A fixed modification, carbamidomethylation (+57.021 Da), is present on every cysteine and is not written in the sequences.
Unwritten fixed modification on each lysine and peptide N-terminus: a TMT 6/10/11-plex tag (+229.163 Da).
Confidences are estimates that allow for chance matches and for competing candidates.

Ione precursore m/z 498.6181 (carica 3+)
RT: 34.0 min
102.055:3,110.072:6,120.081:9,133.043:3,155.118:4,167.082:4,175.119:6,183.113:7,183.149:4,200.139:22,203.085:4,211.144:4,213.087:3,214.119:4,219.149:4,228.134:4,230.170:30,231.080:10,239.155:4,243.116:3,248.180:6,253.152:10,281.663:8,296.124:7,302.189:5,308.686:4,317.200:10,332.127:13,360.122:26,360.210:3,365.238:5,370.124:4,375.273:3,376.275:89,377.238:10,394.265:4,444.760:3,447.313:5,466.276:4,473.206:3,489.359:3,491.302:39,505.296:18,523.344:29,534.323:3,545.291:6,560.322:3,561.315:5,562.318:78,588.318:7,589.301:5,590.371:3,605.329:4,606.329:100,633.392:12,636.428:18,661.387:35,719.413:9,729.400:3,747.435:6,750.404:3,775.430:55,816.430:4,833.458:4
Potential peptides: {"FQGVNIN[+0.9840]DK": 0.99}
Molecular formula: C61[13C]8H110N14[15N]2O20 | Calculated monoisotopic mass: 1492.8291 Da | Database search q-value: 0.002 | Protein's organism: Oceanidesulfovibrio marinus | Neutral mass: 1492.832 Da | Stretches of unproven order: none
Explained peaks:
102.055:3 [n/a],110.072:6 [n/a],120.081:9 [imm F],133.043:3 [n/a],155.118:4 [n/a],167.082:4 [n/a],175.119:6 [n/a],183.113:7 [n/a],183.149:4 [n/a],200.139:22 [internal-NI-CO],203.085:4 [n/a],211.144:4 [n/a],213.087:3 [n/a],214.119:4 [internal-VN],219.149:4 [n/a],228.134:4 [internal-NI],230.170:30 [whole tag],231.080:10 [n/a],239.155:4 [n/a],243.116:3 [n/a],248.180:6 [n/a],253.152:10 [n/a],281.663:8 [n/a],296.124:7 [n/a],302.189:5 [n/a],308.686:4 [n/a],317.200:10 [n/a],332.127:13 [n/a],360.122:26 [n/a],360.210:3 [y4^2],365.238:5 [n/a],370.124:4 [n/a],375.273:3 [n/a],376.275:89 [y1],377.238:10 [b1],394.265:4 [n/a],444.760:3 [n/a],447.313:5 [n/a],466.276:4 [n/a],473.206:3 [n/a],489.359:3 [n/a],491.302:39 [y2],505.296:18 [b2],523.344:29 [n/a],534.323:3 [a3],545.291:6 [b3-NH3],560.322:3 [n/a],561.315:5 [n/a],562.318:78 [b3],588.318:7 [y3-H2O],589.301:5 [y3-NH3],590.371:3 [n/a],605.329:4 [n/a],606.329:100 [y3],633.392:12 [a4],636.428:18 [n/a],661.387:35 [b4],719.413:9 [y4],729.400:3 [n/a],747.435:6 [a5],750.404:3 [n/a],775.430:55 [b5],816.430:4 [y5-NH3],833.458:4 [y5]

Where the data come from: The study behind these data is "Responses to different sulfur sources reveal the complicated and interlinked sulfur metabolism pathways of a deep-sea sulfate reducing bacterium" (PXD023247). In terms of species, the sample is from Oceanidesulfovibrio marinus. Sample details: run type: fraction series; strain: CS1; material: cells. Proteins were cut into peptides with trypsin. The fragmentation method was HCD, and the measurements were made on Q Exactive Plus.